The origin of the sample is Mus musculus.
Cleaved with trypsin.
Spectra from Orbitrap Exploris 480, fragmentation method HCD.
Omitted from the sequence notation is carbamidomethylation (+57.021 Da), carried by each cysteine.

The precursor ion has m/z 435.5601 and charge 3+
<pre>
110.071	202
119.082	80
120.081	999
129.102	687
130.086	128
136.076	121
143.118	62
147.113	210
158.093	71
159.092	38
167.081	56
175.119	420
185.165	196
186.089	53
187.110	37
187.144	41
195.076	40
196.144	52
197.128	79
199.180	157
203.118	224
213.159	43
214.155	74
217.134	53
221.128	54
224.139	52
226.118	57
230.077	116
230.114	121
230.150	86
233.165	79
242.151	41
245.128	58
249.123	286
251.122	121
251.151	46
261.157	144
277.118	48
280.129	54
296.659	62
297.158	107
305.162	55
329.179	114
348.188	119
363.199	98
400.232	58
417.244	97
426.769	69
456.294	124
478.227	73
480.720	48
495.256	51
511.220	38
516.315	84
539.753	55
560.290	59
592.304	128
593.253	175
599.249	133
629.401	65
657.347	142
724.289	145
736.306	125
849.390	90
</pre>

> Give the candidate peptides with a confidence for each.
LLTQLHYCEK, probability 99%

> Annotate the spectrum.
H immonium (110.071); y1-H2O (129.102); y1-NH3 (130.086); Y immonium (136.076); y1 (147.113); a2 (199.180); y7-NH3++ (480.720); y8++ (539.753); y4 (599.249); y5 (736.306); y6 (849.390)

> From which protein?
Histidine--tRNA ligase, mitochondrial (Hars2, Q99KK9), residues 448 to 457.

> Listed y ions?
y1, y4, y5, y6 and y8.

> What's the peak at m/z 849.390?
Peak m/z 849.390 -> y6: the last 6 residues (LHYCEK), charge 1+.

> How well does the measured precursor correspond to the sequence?
Referenced to the computed m/z of 435.5604, the error is -0.8 ppm.